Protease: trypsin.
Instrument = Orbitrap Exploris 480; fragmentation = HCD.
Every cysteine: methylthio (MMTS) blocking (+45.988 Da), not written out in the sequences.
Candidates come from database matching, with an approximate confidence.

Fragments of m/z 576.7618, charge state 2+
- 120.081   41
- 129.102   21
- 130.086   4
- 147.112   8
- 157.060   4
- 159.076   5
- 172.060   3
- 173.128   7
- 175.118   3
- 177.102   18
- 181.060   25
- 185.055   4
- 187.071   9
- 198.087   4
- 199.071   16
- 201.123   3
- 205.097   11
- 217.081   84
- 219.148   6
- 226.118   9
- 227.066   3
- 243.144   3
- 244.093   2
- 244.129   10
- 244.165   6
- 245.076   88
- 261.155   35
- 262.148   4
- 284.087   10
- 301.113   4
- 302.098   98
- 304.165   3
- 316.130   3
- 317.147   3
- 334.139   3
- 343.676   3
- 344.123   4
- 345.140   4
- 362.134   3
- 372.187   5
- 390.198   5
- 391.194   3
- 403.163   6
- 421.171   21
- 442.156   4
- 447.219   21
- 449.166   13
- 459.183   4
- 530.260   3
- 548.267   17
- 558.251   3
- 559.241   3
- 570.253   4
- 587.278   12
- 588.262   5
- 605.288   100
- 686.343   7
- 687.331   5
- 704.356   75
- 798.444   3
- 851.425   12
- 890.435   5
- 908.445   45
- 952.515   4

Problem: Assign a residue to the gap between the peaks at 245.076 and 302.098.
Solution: Gap: 57.022 | Match: glycine (G) | Residue mass: 57.021

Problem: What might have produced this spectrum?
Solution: DEGFVGTGENK
Confidence: near certain

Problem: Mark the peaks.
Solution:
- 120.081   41 imm(F)
- 129.102   21 y1-H2O
- 130.086   4 y1-NH3
- 147.112   8 y1
- 157.060   4 unknown
- 159.076   5 internal GT
- 172.060   3 unknown
- 173.128   7 unknown
- 175.118   3 unknown
- 177.102   18 internal GF-CO
- 181.060   25 unknown
- 185.055   4 unknown
- 187.071   9 internal EG
- 198.087   4 unknown
- 199.071   16 unknown
- 201.123   3 unknown
- 205.097   11 internal GF
- 217.081   84 a2
- 219.148   6 unknown
- 226.118   9 unknown
- 227.066   3 b2-H2O
- 243.144   3 y2-H2O
- 244.093   2 internal EN
- 244.129   10 y2-NH3
- 244.165   6 unknown
- 245.076   88 b2
- 261.155   35 y2
- 262.148   4 unknown
- 284.087   10 b3-H2O
- 301.113   4 internal GEN
- 302.098   98 b3
- 304.165   3 internal GFV
- 316.130   3 internal EGF-H2O
- 317.147   3 unknown
- 334.139   3 internal EGF
- 343.676   3 y7-H2O^2
- 344.123   4 unknown
- 345.140   4 internal GTGE
- 362.134   3 unknown
- 372.187   5 y3-H2O
- 390.198   5 y3
- 391.194   3 unknown
- 403.163   6 unknown
- 421.171   21 a4
- 442.156   4 unknown
- 447.219   21 y4
- 449.166   13 b4
- 459.183   4 unknown
- 530.260   3 y5-H2O
- 548.267   17 y5
- 558.251   3 unknown
- 559.241   3 unknown
- 570.253   4 unknown
- 587.278   12 y6-H2O
- 588.262   5 y6-NH3
- 605.288   100 y6
- 686.343   7 y7-H2O
- 687.331   5 y7-NH3
- 704.356   75 y7
- 798.444   3 unknown
- 851.425   12 y8
- 890.435   5 y9-H2O
- 908.445   45 y9
- 952.515   4 unknown

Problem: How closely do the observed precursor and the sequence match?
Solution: The mass error is -0.4 ppm, as the calculated m/z is 576.7620.

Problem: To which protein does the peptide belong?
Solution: non-specific serine/threonine protein kinase (AXG93_2668s1010, A0A176VBG2), residues 64 to 74 (other genes whose proteins hold it: 2).